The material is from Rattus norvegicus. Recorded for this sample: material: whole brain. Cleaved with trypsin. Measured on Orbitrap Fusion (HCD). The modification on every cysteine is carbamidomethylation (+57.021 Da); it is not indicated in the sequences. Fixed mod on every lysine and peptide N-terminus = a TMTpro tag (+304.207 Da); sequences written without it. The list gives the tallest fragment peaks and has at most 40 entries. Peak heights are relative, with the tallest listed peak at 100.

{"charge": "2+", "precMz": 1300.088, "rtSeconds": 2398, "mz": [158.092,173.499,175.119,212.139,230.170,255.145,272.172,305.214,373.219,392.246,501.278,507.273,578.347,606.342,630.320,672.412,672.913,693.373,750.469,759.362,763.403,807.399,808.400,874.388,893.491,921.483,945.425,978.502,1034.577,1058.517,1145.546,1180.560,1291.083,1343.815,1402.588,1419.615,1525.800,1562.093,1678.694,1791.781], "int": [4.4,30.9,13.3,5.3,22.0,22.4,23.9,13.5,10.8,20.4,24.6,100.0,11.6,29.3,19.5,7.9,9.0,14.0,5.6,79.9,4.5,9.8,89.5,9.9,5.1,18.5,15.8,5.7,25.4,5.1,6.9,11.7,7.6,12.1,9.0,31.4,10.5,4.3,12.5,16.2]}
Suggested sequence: SDVSDIGSDNCSLADEEQTPR (confidence 99%)
Calculated mass: 2598.1676 Da
Explained intensity: 81%
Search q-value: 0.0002
Observed mass: 2598.161 Da
Order not fixed by the main ion series: S8-D9, N10-C11
Peak annotations: 158.09 -> y1-NH3 | 175.12 -> y1 | 255.15 -> y2-NH3 | 272.17 -> y2 | 305.21 -> intact tag | 373.22 -> y3 | 392.25 -> b1 | 501.28 -> y4 | 507.27 -> b2 | 578.35 -> a3 | 606.34 -> b3 | 630.32 -> y5 | 693.37 -> b4 | 759.36 -> y6 | 808.40 -> b5 | 874.39 -> y7 | 893.49 -> a6 | 921.48 -> b6 | 945.43 -> y8 | 978.50 -> b7 | 1058.52 -> y9 | 1145.55 -> y10 | 1180.56 -> b9 | 1291.08 -> p-H2O^2 | 1402.59 -> y12-NH3 | 1419.62 -> y12 | 1678.69 -> y15 | 1791.78 -> y16